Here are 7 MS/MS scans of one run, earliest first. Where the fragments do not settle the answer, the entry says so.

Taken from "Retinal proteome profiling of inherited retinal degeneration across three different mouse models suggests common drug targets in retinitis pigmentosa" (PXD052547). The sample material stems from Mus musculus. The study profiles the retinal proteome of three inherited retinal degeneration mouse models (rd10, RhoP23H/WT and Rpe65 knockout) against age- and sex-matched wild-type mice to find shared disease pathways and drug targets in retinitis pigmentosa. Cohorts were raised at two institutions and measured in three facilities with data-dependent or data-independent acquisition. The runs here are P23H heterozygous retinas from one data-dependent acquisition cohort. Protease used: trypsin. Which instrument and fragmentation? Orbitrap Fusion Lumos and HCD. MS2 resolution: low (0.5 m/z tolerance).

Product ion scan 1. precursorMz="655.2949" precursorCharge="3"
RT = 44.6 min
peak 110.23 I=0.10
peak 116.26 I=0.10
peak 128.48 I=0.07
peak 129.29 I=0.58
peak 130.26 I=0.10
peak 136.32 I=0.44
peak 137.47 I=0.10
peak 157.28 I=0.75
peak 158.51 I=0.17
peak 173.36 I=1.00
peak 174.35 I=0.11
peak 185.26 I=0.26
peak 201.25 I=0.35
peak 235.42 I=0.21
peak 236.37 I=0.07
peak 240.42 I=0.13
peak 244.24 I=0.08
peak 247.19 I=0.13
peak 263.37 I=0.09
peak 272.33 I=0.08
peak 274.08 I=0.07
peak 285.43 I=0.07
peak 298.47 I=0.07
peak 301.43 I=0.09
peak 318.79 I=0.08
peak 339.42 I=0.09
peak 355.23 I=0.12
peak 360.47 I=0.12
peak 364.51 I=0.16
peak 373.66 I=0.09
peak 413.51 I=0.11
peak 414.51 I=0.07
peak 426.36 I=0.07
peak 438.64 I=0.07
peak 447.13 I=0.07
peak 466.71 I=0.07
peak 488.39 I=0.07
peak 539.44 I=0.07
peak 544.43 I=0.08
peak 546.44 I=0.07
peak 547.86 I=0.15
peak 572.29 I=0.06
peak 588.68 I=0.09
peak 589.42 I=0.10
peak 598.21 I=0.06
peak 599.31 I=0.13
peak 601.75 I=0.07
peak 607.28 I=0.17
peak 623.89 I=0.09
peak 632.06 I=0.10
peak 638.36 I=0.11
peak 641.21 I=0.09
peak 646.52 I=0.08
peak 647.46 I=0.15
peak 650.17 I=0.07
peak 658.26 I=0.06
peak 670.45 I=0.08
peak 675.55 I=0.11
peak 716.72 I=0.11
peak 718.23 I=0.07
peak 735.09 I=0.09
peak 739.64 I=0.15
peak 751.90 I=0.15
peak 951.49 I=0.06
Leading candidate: SAGGGASC[Carbamidomethyl]ATNAATAPSWNGR (prob. 45%); else something else (prob. 55%)
Fragment matches: 157.28 y1-18; 201.25 b6(2+); 716.72 b17(2+); 589.42 b14(2+); 488.39 b7

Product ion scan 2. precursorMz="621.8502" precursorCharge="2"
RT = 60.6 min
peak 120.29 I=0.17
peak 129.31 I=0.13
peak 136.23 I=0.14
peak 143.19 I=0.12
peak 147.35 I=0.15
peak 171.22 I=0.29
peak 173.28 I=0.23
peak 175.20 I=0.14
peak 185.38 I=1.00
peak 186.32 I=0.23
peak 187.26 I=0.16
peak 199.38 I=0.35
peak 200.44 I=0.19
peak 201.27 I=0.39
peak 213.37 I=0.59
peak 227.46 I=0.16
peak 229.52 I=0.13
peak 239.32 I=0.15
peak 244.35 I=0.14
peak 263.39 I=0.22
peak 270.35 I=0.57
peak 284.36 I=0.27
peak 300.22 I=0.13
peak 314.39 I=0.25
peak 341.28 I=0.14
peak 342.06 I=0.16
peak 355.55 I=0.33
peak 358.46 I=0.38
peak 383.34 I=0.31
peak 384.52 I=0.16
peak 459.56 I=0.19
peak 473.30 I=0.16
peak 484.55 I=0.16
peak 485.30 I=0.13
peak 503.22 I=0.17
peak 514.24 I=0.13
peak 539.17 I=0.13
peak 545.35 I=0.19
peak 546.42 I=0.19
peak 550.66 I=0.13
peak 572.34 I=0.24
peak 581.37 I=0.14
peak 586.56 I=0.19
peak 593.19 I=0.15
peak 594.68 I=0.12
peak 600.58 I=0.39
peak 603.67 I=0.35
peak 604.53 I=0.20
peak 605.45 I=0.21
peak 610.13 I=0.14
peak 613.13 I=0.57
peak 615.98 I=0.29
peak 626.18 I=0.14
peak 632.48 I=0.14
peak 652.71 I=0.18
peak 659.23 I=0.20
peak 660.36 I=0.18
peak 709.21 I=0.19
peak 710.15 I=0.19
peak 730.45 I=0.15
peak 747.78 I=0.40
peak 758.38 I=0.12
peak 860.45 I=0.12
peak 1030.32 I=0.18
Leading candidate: VLGLLDEENIK (prob. 99%)
Fragment matches: 185.38 a2; 213.37 b2; 613.13 prec-18(2+); 270.35 b3; 747.78 y6; 383.34 b4; 730.45 y6-17; 147.35 y1; 632.48 y5; 129.31 y1-18; 860.45 y7

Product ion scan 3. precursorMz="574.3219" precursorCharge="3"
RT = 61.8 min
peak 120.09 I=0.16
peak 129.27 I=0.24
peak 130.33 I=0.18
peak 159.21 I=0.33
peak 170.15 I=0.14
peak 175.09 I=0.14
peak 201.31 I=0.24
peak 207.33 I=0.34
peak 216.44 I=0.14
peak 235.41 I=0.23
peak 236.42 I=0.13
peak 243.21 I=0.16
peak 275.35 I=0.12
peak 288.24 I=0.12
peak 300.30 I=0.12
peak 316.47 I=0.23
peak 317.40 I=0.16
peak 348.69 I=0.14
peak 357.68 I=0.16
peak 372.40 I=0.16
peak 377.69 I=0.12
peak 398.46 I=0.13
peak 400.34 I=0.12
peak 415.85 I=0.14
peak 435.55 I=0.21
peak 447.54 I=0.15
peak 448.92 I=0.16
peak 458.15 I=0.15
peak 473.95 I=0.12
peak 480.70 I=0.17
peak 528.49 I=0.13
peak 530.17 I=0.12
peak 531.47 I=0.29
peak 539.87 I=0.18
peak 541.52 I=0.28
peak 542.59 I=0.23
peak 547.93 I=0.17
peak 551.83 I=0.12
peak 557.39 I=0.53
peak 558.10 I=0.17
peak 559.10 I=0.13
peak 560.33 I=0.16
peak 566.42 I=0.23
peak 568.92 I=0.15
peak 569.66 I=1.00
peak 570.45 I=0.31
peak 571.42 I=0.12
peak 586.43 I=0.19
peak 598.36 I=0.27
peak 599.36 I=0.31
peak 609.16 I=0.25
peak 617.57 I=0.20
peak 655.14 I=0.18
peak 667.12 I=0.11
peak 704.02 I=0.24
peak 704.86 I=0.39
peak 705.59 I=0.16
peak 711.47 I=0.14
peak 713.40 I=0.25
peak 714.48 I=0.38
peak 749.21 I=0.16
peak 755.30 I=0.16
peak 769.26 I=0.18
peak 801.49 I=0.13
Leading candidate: VTSTNPLTTTPPPPVAK (prob. 90%)
Fragment matches: 557.39 b11(2+); 159.21 y3(2+); 713.40 b7; 705.59 y7; 458.15 b9(2+); 288.24 b3; 667.12 y13(2+)

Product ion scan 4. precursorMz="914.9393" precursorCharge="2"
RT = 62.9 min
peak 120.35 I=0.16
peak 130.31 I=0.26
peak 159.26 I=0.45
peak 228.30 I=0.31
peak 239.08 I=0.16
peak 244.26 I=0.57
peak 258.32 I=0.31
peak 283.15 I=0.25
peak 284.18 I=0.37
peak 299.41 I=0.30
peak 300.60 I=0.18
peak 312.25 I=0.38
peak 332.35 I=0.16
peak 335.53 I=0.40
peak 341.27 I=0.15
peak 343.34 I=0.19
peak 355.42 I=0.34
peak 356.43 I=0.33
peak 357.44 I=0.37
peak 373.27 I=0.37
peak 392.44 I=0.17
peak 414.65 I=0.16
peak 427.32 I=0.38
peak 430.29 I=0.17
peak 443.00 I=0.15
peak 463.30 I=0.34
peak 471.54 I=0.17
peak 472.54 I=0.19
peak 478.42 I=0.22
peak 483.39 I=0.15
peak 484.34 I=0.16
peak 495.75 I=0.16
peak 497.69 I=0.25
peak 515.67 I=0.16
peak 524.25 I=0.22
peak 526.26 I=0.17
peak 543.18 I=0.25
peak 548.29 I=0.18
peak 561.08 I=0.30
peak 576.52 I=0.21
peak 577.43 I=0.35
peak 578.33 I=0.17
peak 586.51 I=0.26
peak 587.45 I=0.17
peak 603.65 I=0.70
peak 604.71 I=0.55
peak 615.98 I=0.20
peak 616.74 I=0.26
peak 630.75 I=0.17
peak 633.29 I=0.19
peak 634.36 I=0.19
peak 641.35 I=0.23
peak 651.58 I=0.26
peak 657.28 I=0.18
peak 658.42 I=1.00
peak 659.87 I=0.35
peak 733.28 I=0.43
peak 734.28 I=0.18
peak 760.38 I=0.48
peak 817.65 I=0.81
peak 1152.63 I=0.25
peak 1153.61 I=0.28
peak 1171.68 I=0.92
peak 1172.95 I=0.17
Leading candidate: WGLGEDPTGVGPSLQC[Carbamidomethyl]R (prob. 99%)
Fragment matches: 658.42 b6; 1171.68 y11; 817.65 y7; 244.26 b2; 760.38 y6; 335.53 y2; 357.44 b3; 463.30 y3; 1153.61 y11-18; 586.51 y11(2+); 543.18 b5; 576.52 y4

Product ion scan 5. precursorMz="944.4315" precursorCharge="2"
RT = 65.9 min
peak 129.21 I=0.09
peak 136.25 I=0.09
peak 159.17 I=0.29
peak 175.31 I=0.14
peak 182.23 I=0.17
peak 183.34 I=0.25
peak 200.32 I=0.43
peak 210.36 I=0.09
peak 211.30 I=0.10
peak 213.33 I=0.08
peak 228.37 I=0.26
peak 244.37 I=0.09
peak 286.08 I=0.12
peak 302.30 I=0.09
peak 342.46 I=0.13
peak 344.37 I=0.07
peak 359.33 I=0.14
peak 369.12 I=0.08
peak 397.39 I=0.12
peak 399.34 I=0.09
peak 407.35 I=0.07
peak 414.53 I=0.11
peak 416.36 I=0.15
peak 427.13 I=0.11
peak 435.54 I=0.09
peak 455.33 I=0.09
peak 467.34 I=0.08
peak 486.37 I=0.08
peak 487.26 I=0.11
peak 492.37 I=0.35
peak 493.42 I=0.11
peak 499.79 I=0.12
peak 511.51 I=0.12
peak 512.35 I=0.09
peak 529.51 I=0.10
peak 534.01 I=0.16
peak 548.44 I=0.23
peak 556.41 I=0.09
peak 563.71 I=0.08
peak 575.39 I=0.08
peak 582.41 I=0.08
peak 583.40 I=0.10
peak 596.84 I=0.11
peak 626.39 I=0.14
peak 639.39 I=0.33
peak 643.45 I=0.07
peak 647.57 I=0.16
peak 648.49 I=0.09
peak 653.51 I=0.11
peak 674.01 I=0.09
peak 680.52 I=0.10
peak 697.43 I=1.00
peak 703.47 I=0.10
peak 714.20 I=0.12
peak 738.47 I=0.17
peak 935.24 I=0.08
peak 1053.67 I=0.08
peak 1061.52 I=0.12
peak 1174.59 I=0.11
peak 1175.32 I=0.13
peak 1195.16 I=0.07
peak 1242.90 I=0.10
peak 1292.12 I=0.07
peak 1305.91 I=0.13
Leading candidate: QVWDNALYC[Carbamidomethyl]VM[Oxidation]GPYR (prob. 99%)
Fragment matches: 697.43 b6-17; 200.32 a2; 492.37 y4; 639.39 y5; 159.17 imm W; 228.37 b2; 738.47 y6; 175.31 y1; 626.39 b5-17; 1061.52 y8; 493.42 y4 M+1; 1174.59 y9; 211.30 b2-17; 680.52 y11(2+); 136.25 imm Y; 643.45 b5

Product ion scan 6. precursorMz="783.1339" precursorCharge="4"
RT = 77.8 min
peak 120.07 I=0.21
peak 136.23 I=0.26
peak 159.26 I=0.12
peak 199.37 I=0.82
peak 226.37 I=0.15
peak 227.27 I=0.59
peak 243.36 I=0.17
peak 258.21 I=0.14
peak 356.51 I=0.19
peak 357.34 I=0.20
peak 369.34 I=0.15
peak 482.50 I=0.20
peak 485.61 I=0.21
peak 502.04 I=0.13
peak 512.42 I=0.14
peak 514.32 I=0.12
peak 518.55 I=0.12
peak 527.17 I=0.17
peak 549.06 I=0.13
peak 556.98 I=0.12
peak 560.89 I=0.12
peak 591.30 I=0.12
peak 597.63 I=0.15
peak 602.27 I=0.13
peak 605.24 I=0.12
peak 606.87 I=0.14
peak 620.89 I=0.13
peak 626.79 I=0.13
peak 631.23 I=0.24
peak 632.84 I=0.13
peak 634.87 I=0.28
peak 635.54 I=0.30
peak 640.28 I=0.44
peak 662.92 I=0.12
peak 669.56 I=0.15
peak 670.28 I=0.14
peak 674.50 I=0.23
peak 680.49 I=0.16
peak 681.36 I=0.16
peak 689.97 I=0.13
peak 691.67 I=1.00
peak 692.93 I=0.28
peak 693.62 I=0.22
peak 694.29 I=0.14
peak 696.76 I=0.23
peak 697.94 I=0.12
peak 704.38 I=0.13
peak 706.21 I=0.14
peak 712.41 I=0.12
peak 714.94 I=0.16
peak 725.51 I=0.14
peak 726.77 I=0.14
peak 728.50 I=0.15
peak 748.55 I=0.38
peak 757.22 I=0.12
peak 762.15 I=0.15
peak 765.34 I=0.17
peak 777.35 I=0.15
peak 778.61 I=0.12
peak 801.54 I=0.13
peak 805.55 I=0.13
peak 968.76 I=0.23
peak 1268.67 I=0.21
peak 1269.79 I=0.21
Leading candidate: RALWM[Oxidation]PQPVPSWGRAGEMGPC[Carbamidomethyl]WLAFGR (prob. 45%); else something else (prob. 55%)
Fragment matches: 640.28 b11(2+); 968.76 b17(2+); 674.50 b5; 120.07 imm F; 527.17 b4; 762.15 b13(2+); 726.77 y13(2+); 689.97 b18(3+); 159.26 imm W

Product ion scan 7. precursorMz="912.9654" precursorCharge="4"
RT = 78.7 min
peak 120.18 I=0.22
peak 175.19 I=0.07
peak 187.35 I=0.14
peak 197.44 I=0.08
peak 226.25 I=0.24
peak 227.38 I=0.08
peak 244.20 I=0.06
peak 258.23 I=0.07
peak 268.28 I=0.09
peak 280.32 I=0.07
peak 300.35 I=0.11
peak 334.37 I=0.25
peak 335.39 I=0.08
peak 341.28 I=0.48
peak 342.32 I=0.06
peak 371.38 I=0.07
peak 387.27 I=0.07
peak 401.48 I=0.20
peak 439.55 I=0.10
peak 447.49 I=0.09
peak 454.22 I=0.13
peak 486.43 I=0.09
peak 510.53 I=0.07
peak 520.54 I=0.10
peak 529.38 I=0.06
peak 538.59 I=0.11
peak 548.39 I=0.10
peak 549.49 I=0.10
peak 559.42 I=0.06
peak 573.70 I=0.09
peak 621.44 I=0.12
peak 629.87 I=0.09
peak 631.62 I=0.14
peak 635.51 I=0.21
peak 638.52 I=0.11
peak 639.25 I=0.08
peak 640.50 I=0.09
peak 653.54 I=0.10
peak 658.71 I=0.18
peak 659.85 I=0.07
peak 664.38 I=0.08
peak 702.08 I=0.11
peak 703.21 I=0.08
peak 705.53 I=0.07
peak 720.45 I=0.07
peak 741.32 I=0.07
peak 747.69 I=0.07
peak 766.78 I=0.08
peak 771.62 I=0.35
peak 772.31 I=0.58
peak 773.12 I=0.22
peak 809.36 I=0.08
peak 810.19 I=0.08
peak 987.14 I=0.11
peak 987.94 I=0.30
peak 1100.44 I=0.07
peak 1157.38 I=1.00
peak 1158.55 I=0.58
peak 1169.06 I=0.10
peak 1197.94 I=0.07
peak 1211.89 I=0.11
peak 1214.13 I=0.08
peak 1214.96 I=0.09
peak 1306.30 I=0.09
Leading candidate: GEFLTTASMVSVLPQDPSLPC[Carbamidomethyl]IHLFTATPHPER (prob. 99%)
Fragment matches: 1157.38 y20(2+); 987.94 b19(2+); 334.37 b3; 120.18 imm F; 635.51 y5; 401.48 y3; 658.71 y17(3+); 631.62 b6-18; 187.35 b2; 987.14 y17(2+); 538.59 y4; 548.39 b5; 1169.06 y10; 520.54 y4-18 or a5; 653.54 y11(2+); 447.49 b4; 720.45 b7; 175.19 y1